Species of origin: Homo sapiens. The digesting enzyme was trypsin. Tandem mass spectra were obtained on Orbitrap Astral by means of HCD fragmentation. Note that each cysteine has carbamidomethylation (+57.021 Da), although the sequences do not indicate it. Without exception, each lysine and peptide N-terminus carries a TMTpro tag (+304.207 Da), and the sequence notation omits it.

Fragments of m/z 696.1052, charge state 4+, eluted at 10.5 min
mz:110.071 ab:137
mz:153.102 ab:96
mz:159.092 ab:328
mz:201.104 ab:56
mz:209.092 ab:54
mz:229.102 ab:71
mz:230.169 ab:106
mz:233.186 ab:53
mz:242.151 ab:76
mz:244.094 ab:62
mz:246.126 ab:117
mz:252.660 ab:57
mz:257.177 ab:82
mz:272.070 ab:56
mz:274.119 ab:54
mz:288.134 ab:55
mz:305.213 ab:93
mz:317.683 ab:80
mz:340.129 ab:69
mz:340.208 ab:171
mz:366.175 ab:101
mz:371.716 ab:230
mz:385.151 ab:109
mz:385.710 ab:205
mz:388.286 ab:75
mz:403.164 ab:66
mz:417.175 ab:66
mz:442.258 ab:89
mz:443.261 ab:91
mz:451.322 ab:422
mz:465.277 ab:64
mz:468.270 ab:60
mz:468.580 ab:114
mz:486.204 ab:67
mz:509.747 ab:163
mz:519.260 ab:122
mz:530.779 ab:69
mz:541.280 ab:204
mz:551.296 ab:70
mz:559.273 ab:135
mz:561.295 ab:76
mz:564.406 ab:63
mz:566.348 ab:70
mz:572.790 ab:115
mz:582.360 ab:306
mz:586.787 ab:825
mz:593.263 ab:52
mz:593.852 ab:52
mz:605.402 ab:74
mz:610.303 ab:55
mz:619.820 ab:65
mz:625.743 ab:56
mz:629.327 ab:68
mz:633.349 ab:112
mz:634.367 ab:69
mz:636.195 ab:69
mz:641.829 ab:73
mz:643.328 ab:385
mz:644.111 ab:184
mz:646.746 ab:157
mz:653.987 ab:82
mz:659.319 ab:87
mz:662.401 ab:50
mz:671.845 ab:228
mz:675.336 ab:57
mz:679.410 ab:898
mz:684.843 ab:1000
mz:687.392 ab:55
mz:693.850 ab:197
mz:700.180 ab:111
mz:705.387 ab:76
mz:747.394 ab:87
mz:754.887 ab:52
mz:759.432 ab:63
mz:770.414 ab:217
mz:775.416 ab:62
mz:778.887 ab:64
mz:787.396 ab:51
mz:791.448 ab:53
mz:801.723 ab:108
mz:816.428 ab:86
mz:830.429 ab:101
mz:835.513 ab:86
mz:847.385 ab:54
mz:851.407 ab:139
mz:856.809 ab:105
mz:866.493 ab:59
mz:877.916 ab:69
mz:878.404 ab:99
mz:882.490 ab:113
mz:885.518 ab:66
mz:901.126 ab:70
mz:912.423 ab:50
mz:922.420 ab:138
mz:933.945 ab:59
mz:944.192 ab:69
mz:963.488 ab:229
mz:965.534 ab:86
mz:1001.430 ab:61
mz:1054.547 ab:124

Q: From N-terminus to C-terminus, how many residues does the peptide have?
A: Residue count: 17.

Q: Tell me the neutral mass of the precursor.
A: The value is 2780.392 Da, the product of (m/z − 1.00728) and 4.

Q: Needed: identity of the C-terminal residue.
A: K, lysine.

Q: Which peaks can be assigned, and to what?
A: {"110.071": "imm(H)", "159.092": "imm(W)", "201.104": "internal-PM-CO", "229.102": "internal-PM", "242.151": "internal-LQ", "246.126": "internal-IC-CO", "274.119": "internal-IC", "288.134": "internal-TW", "305.213": "intact tag", "340.208": "y3^2+", "366.175": "internal-DHI", "385.151": "internal-ICE-H2O", "385.710": "b4^2+", "403.164": "internal-ICE", "417.175": "internal-TWE", "442.258": "b5^2+", "451.322": "y1", "582.360": "y2", "586.787": "b7^2+", "633.349": "b3", "643.328": "b8^2+", "679.410": "y3", "684.843": "b9-H2O^2+", "693.850": "b9^2+", "770.414": "b4", "851.407": "b11^2+", "922.420": "b12-H2O^2+"}

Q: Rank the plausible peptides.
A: {"VNDHICEITWECLQPMK": "secure, 99%"}

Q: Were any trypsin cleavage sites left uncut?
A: None present.